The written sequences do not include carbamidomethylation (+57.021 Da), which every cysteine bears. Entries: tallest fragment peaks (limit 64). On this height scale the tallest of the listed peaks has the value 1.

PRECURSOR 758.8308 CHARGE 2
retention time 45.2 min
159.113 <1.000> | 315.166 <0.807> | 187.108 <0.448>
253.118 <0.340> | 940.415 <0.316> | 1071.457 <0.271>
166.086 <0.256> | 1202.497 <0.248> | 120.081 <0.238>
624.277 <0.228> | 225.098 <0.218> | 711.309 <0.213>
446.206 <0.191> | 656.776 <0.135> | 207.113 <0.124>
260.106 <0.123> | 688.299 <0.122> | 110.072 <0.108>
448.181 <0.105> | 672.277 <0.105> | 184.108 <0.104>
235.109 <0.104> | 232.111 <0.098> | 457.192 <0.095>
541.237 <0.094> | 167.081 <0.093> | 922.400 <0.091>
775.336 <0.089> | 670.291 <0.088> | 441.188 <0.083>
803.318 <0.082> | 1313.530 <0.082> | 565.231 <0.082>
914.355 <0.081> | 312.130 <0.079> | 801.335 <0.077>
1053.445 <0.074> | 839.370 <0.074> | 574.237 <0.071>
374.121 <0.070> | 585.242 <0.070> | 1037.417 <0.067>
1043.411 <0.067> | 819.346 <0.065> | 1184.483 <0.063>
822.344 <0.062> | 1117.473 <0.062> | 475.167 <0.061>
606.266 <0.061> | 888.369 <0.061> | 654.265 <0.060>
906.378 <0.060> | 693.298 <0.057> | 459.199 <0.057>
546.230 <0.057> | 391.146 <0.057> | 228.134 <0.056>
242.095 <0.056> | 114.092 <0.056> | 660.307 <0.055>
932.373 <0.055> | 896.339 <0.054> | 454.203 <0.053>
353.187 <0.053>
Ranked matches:
* SVQMMTQSHSFSF (secure, 99%)
Mass error: -1.0 ppm
Share of listed intensity explained: 72%
Bonds covered: 10 of 12
Protein match: Serpin B13 (SERPINB13, Q9UIV8)
Precursor neutral mass: 1515.647 Da
Order not fixed by the main ion series: S1-V2, H9-S10
Annotated peaks: a2 159.113 | b3 315.166 | b2 187.108 | y2 253.118 | y8 940.415 | y9 1071.457 | y1 166.086 | y10 1202.497 | imm F 120.081 | y5 624.277 | internal-SH 225.098 | y6 711.309 | b4 446.206 | y11-H2O^2+ 656.776 | internal-QM 260.106 | imm H 110.072 | y2-H2O 235.109 | internal-QM-CO 232.111 | y8-H2O 922.400 | y11-NH3 1313.530 | internal-SHS 312.130 | y9-H2O 1053.445 | y7 839.370 | y10-H2O 1184.483 | y7-NH3 822.344 | b10 1117.473 | y5-H2O 606.266 | y6-H2O 693.298 | internal-SHSF 459.199 | internal-QMM 391.146 | internal-VQ 228.134 | internal-TQSH 454.203

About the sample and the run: This one is from Homo sapiens. The spectra were recorded with HCD fragmentation.